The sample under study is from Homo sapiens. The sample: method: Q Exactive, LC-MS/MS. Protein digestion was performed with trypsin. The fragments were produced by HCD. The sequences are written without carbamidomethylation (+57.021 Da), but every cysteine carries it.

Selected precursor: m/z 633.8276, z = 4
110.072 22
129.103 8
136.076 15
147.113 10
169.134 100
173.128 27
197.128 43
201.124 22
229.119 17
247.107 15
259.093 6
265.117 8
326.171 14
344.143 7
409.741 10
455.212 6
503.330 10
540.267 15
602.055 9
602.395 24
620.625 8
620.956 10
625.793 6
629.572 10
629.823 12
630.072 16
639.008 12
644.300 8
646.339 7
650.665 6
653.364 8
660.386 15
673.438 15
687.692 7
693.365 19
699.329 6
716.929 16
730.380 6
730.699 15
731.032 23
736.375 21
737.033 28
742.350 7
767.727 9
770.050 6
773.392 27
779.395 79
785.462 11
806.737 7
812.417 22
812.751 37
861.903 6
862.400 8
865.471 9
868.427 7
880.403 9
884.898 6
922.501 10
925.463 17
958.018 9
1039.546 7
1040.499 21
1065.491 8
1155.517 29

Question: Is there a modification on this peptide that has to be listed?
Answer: No, there is none to report.

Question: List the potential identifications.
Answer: PVEEYANCHLARAPNHAVVTRK (high, 99%)

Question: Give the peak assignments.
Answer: [(110.072, "H immonium"), (129.103, "y1-H2O"), (136.076, "Y immonium"), (147.113, "y1"), (169.134, "a2"), (173.128, "int VT-CO"), (197.128, "b2"), (201.124, "int VT"), (229.119, "int VE"), (259.093, "int EE"), (326.171, "b3"), (455.212, "b4"), (503.330, "y4"), (602.395, "y5"), (620.625, "b16³⁺"), (620.956, "b16³⁺ iso1"), (629.572, "precursor-NH3⁴⁺"), (629.823, "precursor-NH3⁴⁺ iso1"), (630.072, "precursor-NH3⁴⁺ iso2"), (639.008, "y17³⁺"), (644.300, "b17³⁺"), (660.386, "y12²⁺"), (673.438, "y6"), (693.365, "y18³⁺"), (716.929, "y13²⁺"), (736.375, "y19³⁺"), (779.395, "y20³⁺"), (785.462, "y14²⁺"), (812.417, "y21³⁺"), (812.751, "y21³⁺ iso1"), (861.903, "b15²⁺"), (862.400, "b15²⁺ iso1"), (865.471, "y15²⁺"), (922.501, "y16²⁺"), (958.018, "y17²⁺"), (1039.546, "y18²⁺")]